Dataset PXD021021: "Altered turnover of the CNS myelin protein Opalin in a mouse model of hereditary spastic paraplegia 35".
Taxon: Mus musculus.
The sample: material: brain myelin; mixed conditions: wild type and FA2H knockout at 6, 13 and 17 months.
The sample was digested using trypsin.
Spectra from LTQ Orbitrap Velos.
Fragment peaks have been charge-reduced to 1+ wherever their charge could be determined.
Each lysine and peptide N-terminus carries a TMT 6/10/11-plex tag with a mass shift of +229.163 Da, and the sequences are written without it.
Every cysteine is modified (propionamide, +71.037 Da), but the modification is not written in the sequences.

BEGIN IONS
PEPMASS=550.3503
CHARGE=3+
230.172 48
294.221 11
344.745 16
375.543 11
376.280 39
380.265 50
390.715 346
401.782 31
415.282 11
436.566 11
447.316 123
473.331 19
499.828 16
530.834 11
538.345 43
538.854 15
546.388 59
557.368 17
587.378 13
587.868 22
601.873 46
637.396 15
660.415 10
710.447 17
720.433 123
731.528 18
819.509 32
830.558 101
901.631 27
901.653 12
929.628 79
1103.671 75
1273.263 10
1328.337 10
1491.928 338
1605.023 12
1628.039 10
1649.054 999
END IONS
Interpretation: KTAAVCVAK - very high, 99%
Modified residues: only the fixed ones; Molecular formula: C65[13C]12H136N15[15N]3O18S; Calculated mass: 1648.0314 Da; Precursor mass error: -1.4 ppm; Share of listed intensity explained: 65%; Bond coverage: 8 of 8; Order taken from the database: none
Assigned peaks: 1649.05 -> prec, 720.43 -> y4, 447.32 -> y2, 830.56 -> b4, 929.63 -> b5, 1103.67 -> b6, 546.39 -> y3, 380.27 -> b3++, 230.17 -> intact tag, 601.87 -> b7++, 376.28 -> y1, 819.51 -> y5, 901.63 -> a5, 731.53 -> a3, 344.75 -> b2++, 637.40 -> b8++, 294.22 -> b1++